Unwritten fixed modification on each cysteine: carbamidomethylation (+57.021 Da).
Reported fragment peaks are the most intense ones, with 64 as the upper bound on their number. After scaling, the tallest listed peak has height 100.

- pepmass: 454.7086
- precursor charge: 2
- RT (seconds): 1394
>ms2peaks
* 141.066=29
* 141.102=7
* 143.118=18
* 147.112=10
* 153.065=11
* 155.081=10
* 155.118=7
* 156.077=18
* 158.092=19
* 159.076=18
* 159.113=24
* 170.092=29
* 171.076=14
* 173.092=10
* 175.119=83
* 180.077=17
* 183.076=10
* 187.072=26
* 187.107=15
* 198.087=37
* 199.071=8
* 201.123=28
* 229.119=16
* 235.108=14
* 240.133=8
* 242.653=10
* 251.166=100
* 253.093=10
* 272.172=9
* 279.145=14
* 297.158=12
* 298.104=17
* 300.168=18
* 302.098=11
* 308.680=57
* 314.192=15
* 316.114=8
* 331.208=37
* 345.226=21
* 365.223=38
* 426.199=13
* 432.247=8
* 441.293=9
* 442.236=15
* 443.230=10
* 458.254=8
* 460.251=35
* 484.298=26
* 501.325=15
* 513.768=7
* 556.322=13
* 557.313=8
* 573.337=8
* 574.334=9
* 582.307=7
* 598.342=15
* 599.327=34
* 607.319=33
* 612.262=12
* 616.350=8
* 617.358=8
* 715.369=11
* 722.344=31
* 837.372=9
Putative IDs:
1. ADDFEGVR, probability 99%
Modifications: none | Formula: C38H57N11O15 | Mass error: -1.0 ppm | Explained intensity: 26% | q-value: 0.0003 | Protein: V-type proton ATPase subunit (MMYC01_210474, A0A175VMS2) | Position in protein: 258-265 | Taxon: Madurella mycetomatis | Stretches of unproven order: G6-V7
Ions assigned: 175.12 = y1, 331.21 = y3, 460.25 = y4, 607.32 = y5, 722.34 = y6, 837.37 = y7, 187.07 = b2, 302.10 = b3, 158.09 = y1-NH3, 442.24 = y4-H2O, 159.08 = a2

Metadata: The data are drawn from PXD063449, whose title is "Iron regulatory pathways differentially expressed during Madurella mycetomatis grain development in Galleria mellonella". This sample is of Madurella mycetomatis origin. Mycelia grown 7 days in iron-deplete medium, ground in liquid nitrogen, SDS lysis, FASP tryptic digest; 250 ng peptides on Dionex RSLCnano with Q Exactive, 2 h 13 min gradient, Top15 DDA; Proteome Discoverer search. The sample: strain: MM55; material: mycelia; treatment: iron limitation; time: 7 days; medium: iron-deplete yeast nitrogen base with glucose and glutamine, pH 6.5; extract: SDS lysate, FASP tryptic digest. Digestion enzyme: trypsin. Spectra were acquired by HCD fragmentation; the instrument was Q Exactive.